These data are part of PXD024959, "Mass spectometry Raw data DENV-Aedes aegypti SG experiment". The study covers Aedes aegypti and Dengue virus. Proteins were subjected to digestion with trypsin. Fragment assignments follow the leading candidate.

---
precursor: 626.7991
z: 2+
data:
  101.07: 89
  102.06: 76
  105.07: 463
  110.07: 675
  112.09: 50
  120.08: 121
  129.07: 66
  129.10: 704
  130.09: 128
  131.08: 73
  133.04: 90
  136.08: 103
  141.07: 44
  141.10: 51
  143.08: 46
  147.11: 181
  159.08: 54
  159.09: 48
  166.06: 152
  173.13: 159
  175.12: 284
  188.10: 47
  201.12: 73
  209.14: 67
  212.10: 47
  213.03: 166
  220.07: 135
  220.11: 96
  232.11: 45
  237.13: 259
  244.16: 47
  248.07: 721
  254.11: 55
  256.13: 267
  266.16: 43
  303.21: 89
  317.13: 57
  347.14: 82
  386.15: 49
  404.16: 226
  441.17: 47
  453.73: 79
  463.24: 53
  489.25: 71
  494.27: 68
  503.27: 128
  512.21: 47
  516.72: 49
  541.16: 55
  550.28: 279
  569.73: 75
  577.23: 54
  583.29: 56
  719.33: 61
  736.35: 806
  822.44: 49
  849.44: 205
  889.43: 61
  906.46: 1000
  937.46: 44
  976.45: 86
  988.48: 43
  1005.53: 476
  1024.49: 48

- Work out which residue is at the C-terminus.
  Arginine, symbol R.

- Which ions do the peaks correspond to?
  175.12 is y1; 303.21 is y2; 463.24 is y3; 550.28 is y4; 736.35 is y5; 849.44 is y6; 906.46 is y7; 453.73 is y7 2+; 1005.53 is y8; 503.27 is y8 2+; 583.29 is y9 2+; 248.07 is b2; 347.14 is b3; 404.16 is b4; 719.33 is y5-NH3; 889.43 is y7-NH3; 386.15 is b4-H2O; 220.07 is a2; 317.13 is int(C[+57.0215]VG); 112.09 is immonium R-NH3; 133.04 is immonium C(cam); 159.09 is immonium W

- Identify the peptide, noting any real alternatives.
  SC[+57.0215]VGIWSC[+57.0215]KR (almost certain, 99%)

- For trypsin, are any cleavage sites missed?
  Yes, 1: after K9.

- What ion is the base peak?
  Ion y7 is the peak at m/z 906.46: the last 7 residues (GIWSCKR), charge 1+.

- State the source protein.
  AAEL013272-PA (AaeL_AAEL013272, Q0IE86, Aedes aegypti), residues 50 to 59.

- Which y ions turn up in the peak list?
  y1, y2, y3, y4, y5, y6, y7, y8 and y9.